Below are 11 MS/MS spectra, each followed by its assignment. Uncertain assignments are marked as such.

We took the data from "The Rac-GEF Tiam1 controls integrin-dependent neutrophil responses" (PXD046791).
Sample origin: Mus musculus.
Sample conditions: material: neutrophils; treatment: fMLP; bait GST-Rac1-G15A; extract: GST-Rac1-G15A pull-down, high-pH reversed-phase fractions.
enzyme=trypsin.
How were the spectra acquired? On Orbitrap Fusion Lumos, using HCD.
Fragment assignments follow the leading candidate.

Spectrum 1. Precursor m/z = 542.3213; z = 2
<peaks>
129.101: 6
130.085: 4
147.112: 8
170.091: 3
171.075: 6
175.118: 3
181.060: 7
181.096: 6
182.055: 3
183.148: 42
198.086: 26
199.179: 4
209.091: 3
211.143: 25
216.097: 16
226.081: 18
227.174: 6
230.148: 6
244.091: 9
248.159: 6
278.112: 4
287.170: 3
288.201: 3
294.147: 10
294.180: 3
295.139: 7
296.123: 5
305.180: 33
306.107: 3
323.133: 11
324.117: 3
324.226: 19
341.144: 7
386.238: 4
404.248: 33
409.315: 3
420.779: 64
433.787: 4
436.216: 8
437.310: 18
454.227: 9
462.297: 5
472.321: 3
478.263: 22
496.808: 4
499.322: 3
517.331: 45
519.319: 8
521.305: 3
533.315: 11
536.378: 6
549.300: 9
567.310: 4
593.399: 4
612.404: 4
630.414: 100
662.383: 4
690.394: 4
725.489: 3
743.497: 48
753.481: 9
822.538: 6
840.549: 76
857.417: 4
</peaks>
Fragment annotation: 147.112 y1, 517.331 y4, 630.414 y5, 743.497 y6, 840.549 y7, 420.779 y7++, 244.091 b2, 341.144 b3, 454.227 b4, 567.310 b5, 129.101 y1-H2O, 130.085 y1-NH3, 499.322 y4-H2O, 612.404 y5-H2O, 725.489 y6-H2O, 822.538 y7-H2O, 226.081 b2-H2O, 323.133 b3-H2O, 324.117 b3-NH3, 436.216 b4-H2O, 549.300 b5-H2O, 216.097 a2, 533.315 p-H2O++, 183.148 internal-PL-CO, 199.179 internal-LL-CO, 211.143 internal-PL, 227.174 internal-LL, 324.226 internal-PLL
Possible sequences: {"[Formyl]-QSPLLKLEK": "75%", "other": "25%"}

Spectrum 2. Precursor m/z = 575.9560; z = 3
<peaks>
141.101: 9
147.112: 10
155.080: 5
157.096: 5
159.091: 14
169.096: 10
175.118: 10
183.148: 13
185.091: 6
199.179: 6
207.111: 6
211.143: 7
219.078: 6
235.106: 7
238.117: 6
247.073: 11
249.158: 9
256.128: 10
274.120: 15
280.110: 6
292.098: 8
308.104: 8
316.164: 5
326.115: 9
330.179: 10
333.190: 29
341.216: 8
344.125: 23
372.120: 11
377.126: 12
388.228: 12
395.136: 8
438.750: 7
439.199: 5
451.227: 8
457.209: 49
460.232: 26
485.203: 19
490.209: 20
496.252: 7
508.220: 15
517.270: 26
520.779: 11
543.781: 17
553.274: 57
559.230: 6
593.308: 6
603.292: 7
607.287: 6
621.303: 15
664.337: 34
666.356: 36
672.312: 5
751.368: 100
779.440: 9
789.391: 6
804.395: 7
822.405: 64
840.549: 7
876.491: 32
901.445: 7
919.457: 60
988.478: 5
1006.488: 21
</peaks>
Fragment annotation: 175.118 y1, 388.228 y3, 517.270 y4, 664.337 y5, 751.368 y6, 822.405 y7, 919.457 y8, 460.232 y8++, 1006.488 y9, 274.120 b2, 508.220 b4, 621.303 b5, 804.395 y7-H2O, 901.445 y8-H2O, 451.227 y8-H2O++, 988.478 y9-H2O, 490.209 b4-H2O, 603.292 b5-H2O, 789.391 b7-H2O, 593.308 a5, 141.101 internal-PA-CO, 157.096 internal-SP-CO, 169.096 internal-PA, 185.091 internal-SP, 207.111 internal-FS-CO, 235.106 internal-FS, 238.117 internal-SPA-H2O, 256.128 internal-SPA, 280.110 internal-C[Carbamidomethyl]F-CO, 308.104 internal-C[Carbamidomethyl]F, 377.126 internal-C[Carbamidomethyl]FS-H2O, 395.136 internal-C[Carbamidomethyl]FS
Possible sequences: {"IC[Carbamidomethyl]FSLVSPASFENVR": "99%"}
PTMs: carbamidomethylation on C2
Elemental formula: C77H120N20O23S
Explained intensity: 55%

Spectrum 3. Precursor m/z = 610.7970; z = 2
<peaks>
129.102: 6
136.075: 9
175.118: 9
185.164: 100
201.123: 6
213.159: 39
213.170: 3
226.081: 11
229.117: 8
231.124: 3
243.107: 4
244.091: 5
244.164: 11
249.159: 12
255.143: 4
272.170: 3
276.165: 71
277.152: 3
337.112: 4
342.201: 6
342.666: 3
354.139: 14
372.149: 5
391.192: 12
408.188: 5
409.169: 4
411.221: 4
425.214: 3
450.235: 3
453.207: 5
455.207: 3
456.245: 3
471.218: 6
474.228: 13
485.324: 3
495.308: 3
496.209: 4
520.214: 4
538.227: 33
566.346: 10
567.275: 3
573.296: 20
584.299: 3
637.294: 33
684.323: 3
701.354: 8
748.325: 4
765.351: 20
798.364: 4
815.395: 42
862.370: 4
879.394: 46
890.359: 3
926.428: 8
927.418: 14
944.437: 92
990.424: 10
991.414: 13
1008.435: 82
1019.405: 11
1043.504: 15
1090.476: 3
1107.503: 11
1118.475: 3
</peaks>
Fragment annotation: 175.118 y1, 276.165 y2, 391.192 y3, 538.227 y4, 637.294 y5, 765.351 y6, 879.394 y7, 1008.435 y8, 1107.503 y9, 213.159 b2, 342.201 b3, 456.245 b4, 584.299 b5, 474.228 y4-CH4SO, 520.214 y4-H2O, 573.296 y5-CH4SO, 701.354 y6-CH4SO, 748.325 y6-NH3, 815.395 y7-CH4SO, 862.370 y7-NH3, 944.437 y8-CH4SO, 990.424 y8-H2O, 991.414 y8-NH3, 496.209 y8-NH3++, 1043.504 y9-CH4SO, 1090.476 y9-NH3, 567.275 b5-NH3, 927.418 b8-H2O, 185.164 a2, 201.123 internal-VE-CO, 226.081 internal-EN-H2O, 229.117 internal-VE, 243.107 internal-NQ, 244.091 internal-EN, 354.139 internal-ENQ-H2O, 372.149 internal-ENQ, 471.218 internal-VENQ
Possible sequences: {"IVENQVM[Oxidation]DTR": "99%"}
PTMs: oxidation on M7
Elemental formula: C49H85N15O19S
Explained intensity: 85%
Taxon: Mus musculus

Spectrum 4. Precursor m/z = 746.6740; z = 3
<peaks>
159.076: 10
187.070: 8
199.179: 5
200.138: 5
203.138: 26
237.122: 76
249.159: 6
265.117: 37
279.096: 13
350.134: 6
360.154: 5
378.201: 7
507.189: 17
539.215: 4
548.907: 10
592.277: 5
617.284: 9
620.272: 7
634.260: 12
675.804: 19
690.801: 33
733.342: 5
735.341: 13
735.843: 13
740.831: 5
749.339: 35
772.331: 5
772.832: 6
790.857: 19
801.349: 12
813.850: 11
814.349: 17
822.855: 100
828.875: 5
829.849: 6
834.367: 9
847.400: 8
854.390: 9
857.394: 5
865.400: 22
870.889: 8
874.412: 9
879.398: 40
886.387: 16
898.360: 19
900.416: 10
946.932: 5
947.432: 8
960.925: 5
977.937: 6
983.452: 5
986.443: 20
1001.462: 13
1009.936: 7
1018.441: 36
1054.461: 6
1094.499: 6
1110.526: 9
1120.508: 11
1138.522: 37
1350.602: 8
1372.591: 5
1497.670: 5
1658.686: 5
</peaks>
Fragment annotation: 203.138 y2, 265.117 b2, 378.201 b3, 801.349 b7, 900.416 b8, 1001.462 b9, 1138.522 b10, 1350.602 b12, 675.804 b12++, 1497.670 b13, 749.339 b13++, 822.855 b14++, 879.398 b15++, 960.925 b16++, 1018.441 b17++, 983.452 b9-H2O, 1120.508 b10-H2O, 740.831 b13-NH3++, 813.850 b14-H2O++, 814.349 b14-NH3++, 870.889 b15-NH3++, 1009.936 b17-NH3++, 237.122 a2, 1110.526 a10, 159.076 internal-DA-CO, 187.070 internal-DA, 279.096 internal-YD, 350.134 internal-YDA, 360.154 internal-PDF, 507.189 internal-PDFM[Oxidation], 539.215 internal-M[Oxidation]LYD, 620.272 internal-PDFM[Oxidation]L
Possible sequences: {"TYLNGDHVTHPDFM[Oxidation]LYDAL": "99%"}
PTMs: oxidation on M14
Elemental formula: C101H144N24O32S
Explained intensity: 66%
Taxon: Schistosoma japonicum

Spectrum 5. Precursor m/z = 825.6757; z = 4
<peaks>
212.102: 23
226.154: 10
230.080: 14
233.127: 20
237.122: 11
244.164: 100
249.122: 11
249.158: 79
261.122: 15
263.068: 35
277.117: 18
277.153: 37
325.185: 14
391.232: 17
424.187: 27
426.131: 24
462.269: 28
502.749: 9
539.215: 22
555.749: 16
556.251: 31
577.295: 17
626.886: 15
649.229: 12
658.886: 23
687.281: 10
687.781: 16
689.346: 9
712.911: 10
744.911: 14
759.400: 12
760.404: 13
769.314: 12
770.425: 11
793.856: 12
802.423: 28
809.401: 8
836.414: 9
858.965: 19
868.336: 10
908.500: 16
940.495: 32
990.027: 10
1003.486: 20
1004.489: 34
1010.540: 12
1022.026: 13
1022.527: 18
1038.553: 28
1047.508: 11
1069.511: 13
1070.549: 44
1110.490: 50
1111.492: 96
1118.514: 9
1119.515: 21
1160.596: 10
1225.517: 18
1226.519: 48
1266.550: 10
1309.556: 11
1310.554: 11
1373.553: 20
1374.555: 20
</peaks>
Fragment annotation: 658.886 y11++, 744.911 y13++, 802.423 y14++, 858.965 y15++, 940.495 y16++, 1022.026 y17++, 1070.549 y18++, 277.117 b2, 689.346 b6, 836.414 b7, 1047.508 b9, 1160.596 b10, 249.122 a2, 1022.527 y17++ isotope
Possible sequences: {"FELGLEFPNLPYYIDGDVK[Carbamidomethyl]LTQSMAIIR": "25%", "FELGLEFPNLPYYIDGDVKLTQSM[Carbamidomethyl]AIIR": "10%", "other": "65%"}
Same sequence; the site is what is uncertain.

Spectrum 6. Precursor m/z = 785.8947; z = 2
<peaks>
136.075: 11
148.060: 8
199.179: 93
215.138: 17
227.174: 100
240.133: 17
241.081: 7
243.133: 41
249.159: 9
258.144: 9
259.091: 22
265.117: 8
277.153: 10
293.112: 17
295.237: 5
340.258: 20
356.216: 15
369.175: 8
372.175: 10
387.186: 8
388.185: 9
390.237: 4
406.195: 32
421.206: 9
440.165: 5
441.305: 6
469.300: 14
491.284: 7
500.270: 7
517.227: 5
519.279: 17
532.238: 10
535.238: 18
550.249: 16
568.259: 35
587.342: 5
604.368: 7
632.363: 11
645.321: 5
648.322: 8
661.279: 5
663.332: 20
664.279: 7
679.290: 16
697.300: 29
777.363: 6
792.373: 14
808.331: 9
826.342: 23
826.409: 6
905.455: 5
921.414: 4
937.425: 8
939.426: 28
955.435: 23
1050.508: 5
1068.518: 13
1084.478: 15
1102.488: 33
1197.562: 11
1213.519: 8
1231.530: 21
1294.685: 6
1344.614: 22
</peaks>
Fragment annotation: 148.060 y1, 440.165 y3, 568.259 y4, 697.300 y5, 826.342 y6, 939.426 y7, 1102.488 y8, 1231.530 y9, 1344.614 y10, 227.174 b2, 340.258 b3, 469.300 b4, 632.363 b5, 1294.685 b10, 259.091 y2-H2O, 550.249 y4-H2O, 679.290 y5-H2O, 808.331 y6-H2O, 921.414 y7-H2O, 1084.478 y8-H2O, 1213.519 y9-H2O, 199.179 a2, 441.305 a4, 604.368 a5, 215.138 internal-LE-CO, 240.133 internal-EK-H2O, 243.133 internal-LE, 249.159 internal-YL-CO, 258.144 internal-EK, 265.117 internal-EY-CO, 277.153 internal-YL, 293.112 internal-EY, 356.216 internal-LLE, 369.175 internal-EEK-H2O, 372.175 internal-LEE, 387.186 internal-EEK, 388.185 internal-LEY-H2O, 406.195 internal-LEY, 421.206 internal-EKY, 500.270 internal-LEEK, 519.279 internal-LLEY, 535.238 internal-EYLE, 136.075 imm(Y)
Possible sequences: {"LLLEYLEEKYEE": "99%"}
PTMs: none
Elemental formula: C73H111N13O25
Explained intensity: 82%
Taxon: Schistosoma japonicum

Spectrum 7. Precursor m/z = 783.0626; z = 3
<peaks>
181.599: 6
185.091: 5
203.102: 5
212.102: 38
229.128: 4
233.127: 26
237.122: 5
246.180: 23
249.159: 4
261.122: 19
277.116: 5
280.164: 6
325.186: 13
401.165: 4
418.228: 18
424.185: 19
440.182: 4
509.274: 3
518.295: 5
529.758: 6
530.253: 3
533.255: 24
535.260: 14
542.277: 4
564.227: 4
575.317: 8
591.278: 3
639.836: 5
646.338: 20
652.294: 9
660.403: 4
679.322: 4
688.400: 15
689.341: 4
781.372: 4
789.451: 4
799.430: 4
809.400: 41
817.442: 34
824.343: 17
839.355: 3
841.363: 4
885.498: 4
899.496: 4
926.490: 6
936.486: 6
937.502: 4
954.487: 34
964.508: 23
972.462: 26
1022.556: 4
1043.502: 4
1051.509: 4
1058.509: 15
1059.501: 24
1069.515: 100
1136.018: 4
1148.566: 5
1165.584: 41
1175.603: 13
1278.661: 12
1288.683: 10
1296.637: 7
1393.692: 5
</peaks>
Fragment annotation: 246.180 y2, 418.228 y4, 533.255 y5, 646.338 y6, 809.400 y7, 972.462 y8, 1069.515 y9, 535.260 y9++, 1296.637 y11, 518.295 b4, 575.317 b5, 688.400 b6, 817.442 b7, 964.508 b8, 1165.584 b10, 1278.661 b11, 639.836 b11++, 1051.509 b18++, 799.430 b7-H2O, 1148.566 b10-NH3, 660.403 a6, 789.451 a7, 233.127 internal-PY-CO, 261.122 internal-PY, 277.116 internal-FE, 325.186 internal-NLP, 401.165 internal-IDGD, 424.185 internal-PYY, 652.294 internal-PYYID
Possible sequences: {"KFELGLEFSNLPYYIDGDVK": "75%", "other": "25%"}

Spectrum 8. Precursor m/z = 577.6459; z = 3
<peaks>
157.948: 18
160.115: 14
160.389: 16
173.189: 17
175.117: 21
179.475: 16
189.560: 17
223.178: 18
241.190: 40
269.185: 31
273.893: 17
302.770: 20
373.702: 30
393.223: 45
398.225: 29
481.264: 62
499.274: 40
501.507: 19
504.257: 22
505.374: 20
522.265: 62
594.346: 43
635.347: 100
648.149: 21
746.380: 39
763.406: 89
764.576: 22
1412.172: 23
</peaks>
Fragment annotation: 175.117 y1, 393.223 y3, 522.265 y4, 635.347 y5, 763.406 y6, 269.185 b2, 398.225 b3, 499.274 b4, 504.257 y4-H2O, 746.380 y6-NH3, 481.264 b4-H2O, 594.346 b5-H2O, 241.190 a2
Possible sequences: {"[Acetyl]-LLETIDQLQLEFAR": "90%"}
PTMs: acetylation on the N-terminus
Elemental formula: C78H127N19O25
Explained intensity: 68%
Taxon: Mus musculus

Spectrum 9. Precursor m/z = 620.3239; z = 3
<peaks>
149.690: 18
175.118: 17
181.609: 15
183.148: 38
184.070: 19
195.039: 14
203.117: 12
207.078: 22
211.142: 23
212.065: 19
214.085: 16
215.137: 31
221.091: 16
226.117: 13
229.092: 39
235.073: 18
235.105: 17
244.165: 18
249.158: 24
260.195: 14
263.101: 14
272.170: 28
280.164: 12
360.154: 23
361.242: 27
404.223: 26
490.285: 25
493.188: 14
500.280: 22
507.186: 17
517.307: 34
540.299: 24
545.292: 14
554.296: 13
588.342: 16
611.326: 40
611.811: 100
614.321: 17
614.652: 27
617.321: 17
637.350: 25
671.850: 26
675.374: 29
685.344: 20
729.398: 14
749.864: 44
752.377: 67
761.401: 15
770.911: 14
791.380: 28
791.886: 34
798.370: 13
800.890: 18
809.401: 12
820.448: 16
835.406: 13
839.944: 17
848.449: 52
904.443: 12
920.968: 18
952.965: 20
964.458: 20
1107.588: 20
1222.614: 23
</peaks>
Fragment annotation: 260.195 y2, 361.242 y3, 490.285 y4, 637.350 y5, 752.377 y6, 848.449 y15++, 221.091 b2, 729.398 b7, 1107.588 b10, 554.296 b10++, 1222.614 b11, 611.811 b11++, 685.344 b12++, 749.864 b13++, 761.401 y13-H2O++, 839.944 y15-NH3++, 545.292 b10-H2O++, 791.380 b14-H2O++, 614.321 p-H2O+++, 614.652 p-NH3+++, 215.137 internal-TL, 226.117 internal-GVS[Dehydrated], 235.105 internal-AY, 263.101 internal-DF, 493.188 internal-DFET, 791.886 b14-H2O++ isotope
Possible sequences: {"YGVS[Dehydrated]RIAYSKDFETLK": "80%", "other": "20%"}

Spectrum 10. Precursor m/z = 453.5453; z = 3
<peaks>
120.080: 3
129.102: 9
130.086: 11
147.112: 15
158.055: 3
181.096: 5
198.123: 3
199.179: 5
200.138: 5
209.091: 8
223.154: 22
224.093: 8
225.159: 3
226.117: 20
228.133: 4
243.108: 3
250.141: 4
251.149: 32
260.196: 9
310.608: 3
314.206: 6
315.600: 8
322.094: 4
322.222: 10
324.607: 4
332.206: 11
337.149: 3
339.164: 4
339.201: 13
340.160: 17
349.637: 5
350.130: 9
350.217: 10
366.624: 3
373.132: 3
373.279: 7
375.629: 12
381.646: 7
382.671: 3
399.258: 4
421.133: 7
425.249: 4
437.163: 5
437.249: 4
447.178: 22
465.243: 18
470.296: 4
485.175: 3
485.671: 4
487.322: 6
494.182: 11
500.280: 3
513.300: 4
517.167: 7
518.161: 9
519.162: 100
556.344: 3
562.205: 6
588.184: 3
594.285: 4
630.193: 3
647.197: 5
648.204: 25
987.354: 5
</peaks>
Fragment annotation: 147.112 y1, 260.196 y2, 373.279 y3, 487.322 y4, 251.149 b2, 350.217 b3, 465.243 b4, 647.197 b5, 129.102 y1-H2O, 130.086 y1-NH3, 470.296 y4-NH3, 332.206 b3-H2O, 223.154 a2, 322.222 a3, 437.249 a4, 340.160 internal-PQN
Possible sequences: {"HLVDEPQNLIK + an iron(III) ion in place of three protons (+52.911 Da) (site open)": "90%"}
Taxon: Bos taurus

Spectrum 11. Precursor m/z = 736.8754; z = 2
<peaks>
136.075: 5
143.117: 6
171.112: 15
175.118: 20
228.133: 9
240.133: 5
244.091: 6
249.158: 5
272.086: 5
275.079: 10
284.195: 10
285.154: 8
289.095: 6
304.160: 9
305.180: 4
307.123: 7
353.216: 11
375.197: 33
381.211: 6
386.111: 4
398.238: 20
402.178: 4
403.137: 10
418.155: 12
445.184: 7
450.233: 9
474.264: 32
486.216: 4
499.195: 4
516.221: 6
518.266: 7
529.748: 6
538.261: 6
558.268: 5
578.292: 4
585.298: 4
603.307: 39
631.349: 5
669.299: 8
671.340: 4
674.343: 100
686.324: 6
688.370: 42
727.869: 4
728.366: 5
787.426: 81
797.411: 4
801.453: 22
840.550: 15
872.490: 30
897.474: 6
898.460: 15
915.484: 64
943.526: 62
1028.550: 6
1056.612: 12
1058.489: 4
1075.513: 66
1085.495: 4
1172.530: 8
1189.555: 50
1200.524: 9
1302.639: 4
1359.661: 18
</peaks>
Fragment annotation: 175.118 y1, 304.160 y2, 375.197 y3, 474.264 y4, 603.307 y5, 674.343 y6, 787.426 y7, 915.484 y8, 1075.513 y9, 538.261 y9++, 1189.555 y10, 1302.639 y11, 1359.661 y12, 171.112 b2, 284.195 b3, 398.238 b4, 558.268 b5, 686.324 b6, 585.298 y5-H2O, 897.474 y8-H2O, 898.460 y8-NH3, 1058.489 y9-NH3, 529.748 y9-NH3++, 1172.530 y10-NH3, 381.211 b4-NH3, 669.299 b6-NH3, 143.117 a2, 727.869 p-H2O++, 728.366 p-NH3++, 228.133 internal-LN, 275.079 internal-NC[Carbamidomethyl], 285.154 internal-GLN, 289.095 internal-C[Carbamidomethyl]Q, 402.178 internal-C[Carbamidomethyl]QL, 403.137 internal-NC[Carbamidomethyl]Q, 445.184 internal-GLNC[Carbamidomethyl], 516.221 internal-LNC[Carbamidomethyl]Q
Possible sequences: {"IGLNC[Carbamidomethyl]QLAQ[Deamidated]VAER": "99%"}
PTMs: carbamidomethylation on C5 and deamidation on Q9
Elemental formula: C61H105N19O21S
Explained intensity: 70%
Taxon: Escherichia coli